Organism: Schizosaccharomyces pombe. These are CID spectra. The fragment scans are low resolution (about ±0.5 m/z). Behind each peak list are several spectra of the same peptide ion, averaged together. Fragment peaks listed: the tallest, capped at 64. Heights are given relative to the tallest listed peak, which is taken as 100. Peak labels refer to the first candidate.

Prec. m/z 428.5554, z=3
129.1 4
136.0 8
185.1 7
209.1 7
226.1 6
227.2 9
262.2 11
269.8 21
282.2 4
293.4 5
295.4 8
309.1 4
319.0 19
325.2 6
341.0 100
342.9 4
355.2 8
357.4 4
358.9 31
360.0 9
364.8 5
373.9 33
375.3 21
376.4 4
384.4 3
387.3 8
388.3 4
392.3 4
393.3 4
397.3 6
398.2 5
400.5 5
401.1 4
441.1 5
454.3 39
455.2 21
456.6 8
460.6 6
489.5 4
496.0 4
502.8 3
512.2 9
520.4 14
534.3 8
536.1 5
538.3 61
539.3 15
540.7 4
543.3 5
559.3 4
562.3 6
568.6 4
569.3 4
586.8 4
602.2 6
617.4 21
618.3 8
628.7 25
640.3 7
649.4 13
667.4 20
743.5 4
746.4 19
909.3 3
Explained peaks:
- y2, 262.2
- y3, 375.3
- y4, 538.3
- y4^2, 269.8
- y5, 667.4
- b2, 226.1
- b3, 355.2
- b4, 454.3
- b5, 617.4
- b6, 746.4
- b6^2, 373.9
- b8^2, 512.2
- y1-H2O, 129.1
- y4-H2O, 520.4
- y5-H2O, 649.4
- y3+i, 376.4
- y4+i, 539.3
- b5+i, 618.3
Proposed sequence: KPEVYEYLDK - 0.99
Mods: none
Elemental formula: C60H90N12O19
Matched intensity: 44%
From protein: Putative monoglyceride lipase (mgl1, O94305)
Species: Schizosaccharomyces pombe